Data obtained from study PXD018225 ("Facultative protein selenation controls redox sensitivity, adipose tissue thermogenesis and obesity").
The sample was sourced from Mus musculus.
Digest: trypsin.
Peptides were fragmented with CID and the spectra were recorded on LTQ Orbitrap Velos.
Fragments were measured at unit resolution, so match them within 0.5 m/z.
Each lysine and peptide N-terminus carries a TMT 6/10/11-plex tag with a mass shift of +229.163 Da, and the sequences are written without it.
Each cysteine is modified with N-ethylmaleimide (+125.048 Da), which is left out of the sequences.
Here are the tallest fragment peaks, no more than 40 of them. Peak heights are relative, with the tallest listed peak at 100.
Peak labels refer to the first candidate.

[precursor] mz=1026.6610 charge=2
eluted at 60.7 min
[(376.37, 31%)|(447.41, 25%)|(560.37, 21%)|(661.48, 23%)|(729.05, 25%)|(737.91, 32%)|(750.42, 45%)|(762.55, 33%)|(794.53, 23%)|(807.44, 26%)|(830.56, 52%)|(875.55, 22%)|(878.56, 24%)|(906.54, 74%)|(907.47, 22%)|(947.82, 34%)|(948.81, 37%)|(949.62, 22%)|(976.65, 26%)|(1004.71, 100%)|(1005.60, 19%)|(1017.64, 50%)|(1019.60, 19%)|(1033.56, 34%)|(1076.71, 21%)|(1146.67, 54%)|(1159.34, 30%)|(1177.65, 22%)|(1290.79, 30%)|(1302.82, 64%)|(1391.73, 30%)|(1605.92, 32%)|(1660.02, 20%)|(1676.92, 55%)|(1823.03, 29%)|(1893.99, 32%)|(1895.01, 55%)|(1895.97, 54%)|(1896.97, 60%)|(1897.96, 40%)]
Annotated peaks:
| m/z | ion |
|---|---|
| 376.37 | y1 |
| 447.41 | y2 |
| 560.37 | y3 |
| 661.48 | y4 |
| 762.55 | y5 |
| 875.55 | y6 |
| 976.65 | y7 |
| 1033.56 | y8 |
| 1146.67 | y9 |
| 1302.82 | y11 |
| 1660.02 | y12 |
| 830.56 | y12++ |
| 750.42 | b2 |
| 807.44 | b3 |
| 906.54 | b4 |
| 1019.60 | b5 |
| 1076.71 | b6 |
| 1177.65 | b7 |
| 1290.79 | b8 |
| 1391.73 | b9 |
| 1605.92 | b11 |
| 1676.92 | b12 |
| 794.53 | b11-H2O++ |
| 878.56 | a4 |
| 1017.64 | parent-H2O++ |
| 907.47 | b4 isotope |
Proposed sequence: YKGVLGTITTLAK
How sure: 0.99
Alternatives: none
Monoisotopic mass: 2051.2963 Da
Precursor error: +5.4 ppm
Matched intensity: 61%
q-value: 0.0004
Protein: Mitochondrial brown fat uncoupling protein 1 (Ucp1, P12242)
Residues: 55-67
Order not shown by the fragments: none